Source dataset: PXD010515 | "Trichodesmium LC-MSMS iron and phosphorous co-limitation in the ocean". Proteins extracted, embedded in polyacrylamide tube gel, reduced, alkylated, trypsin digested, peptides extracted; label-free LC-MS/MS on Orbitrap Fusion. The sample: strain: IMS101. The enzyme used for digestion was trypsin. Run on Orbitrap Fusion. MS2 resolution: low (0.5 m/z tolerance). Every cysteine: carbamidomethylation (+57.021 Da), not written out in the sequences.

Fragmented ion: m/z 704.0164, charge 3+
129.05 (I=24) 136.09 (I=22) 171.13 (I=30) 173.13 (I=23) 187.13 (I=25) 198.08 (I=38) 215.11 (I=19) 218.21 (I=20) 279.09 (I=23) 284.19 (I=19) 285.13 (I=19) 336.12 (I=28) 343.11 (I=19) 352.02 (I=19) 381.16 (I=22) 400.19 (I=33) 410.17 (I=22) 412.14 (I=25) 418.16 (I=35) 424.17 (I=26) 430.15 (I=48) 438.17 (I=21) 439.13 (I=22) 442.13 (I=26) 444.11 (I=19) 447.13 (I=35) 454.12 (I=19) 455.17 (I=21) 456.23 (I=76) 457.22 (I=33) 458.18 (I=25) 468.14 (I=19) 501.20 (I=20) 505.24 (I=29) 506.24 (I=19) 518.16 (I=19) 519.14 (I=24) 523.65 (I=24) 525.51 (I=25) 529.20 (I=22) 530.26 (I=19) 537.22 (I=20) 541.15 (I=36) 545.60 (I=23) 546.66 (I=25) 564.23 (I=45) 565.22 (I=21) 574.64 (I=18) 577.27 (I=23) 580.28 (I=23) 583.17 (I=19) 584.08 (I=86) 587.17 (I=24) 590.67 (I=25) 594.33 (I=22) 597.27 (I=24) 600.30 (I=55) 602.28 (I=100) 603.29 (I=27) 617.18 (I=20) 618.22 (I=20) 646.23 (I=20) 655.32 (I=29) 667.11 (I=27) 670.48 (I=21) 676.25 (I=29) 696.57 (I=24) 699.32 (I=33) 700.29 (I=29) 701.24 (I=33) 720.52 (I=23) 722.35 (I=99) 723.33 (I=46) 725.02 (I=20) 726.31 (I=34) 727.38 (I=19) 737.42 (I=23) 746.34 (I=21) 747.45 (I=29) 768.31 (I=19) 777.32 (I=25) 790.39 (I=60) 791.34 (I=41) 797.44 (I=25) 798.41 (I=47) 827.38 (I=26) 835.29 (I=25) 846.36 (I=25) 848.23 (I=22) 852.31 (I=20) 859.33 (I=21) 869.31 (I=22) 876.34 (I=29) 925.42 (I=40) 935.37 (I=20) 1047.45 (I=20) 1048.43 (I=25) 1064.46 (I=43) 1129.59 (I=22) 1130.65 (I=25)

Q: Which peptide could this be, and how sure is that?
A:
1) DGKEVAVM(+15.99)SINDISASSTAAK (confidence 99%)

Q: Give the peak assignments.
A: 129.05 y1-H2O, 218.21 y2, 412.14 b4-H2O, 418.16 y9++, 430.15 b4, 501.20 a5, 523.65 b10++ or y11-H2O++, 529.20 b5, 564.23 y6, 565.22 y6 isotope, 600.30 b6, 699.32 b7, 722.35 y8, 723.33 y8 isotope, 835.29 y9, 846.36 b8, 1064.46 y11

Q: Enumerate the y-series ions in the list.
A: y2, y6, y8, y9 and y11.

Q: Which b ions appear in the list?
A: b4, b5, b6, b7 and b8.

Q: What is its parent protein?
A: Uncharacterized protein (Tery_1810, Q114K7), residues 87 to 107.

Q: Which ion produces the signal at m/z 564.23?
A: Peak at m/z 564.23, assigned y6: the last 6 residues (SSTAAK), charge 1+.